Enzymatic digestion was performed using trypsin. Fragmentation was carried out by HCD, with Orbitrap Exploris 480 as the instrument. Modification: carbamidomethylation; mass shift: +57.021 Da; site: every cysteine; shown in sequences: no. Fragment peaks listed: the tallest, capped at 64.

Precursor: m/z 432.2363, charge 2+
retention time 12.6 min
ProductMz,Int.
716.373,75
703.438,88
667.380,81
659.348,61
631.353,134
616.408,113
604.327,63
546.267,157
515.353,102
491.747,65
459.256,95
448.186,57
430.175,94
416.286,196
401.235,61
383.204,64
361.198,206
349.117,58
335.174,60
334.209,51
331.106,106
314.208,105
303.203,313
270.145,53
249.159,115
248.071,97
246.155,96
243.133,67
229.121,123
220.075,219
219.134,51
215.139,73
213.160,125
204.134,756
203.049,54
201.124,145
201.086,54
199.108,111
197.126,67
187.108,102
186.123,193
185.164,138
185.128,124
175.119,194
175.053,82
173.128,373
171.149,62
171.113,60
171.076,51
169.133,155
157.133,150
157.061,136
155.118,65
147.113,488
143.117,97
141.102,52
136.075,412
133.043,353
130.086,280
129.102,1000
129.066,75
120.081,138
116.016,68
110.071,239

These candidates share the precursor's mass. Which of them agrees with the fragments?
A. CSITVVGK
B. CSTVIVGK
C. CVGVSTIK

Which one? B, CSTVIVGK.

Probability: 0.99
Marked peaks: y1-H2O 129.102, y1-NH3 130.086, a1 133.043, y1 147.113, y2-H2O 186.123, y2-NH3 187.108, y2 204.134, a2 220.075, b2 248.071, y3 303.203, TVI internal 314.208, b3-H2O 331.106, b3 349.117, y4 416.286, b4-H2O 430.175, b4 448.186, y5 515.353, y6 616.408, y7 703.438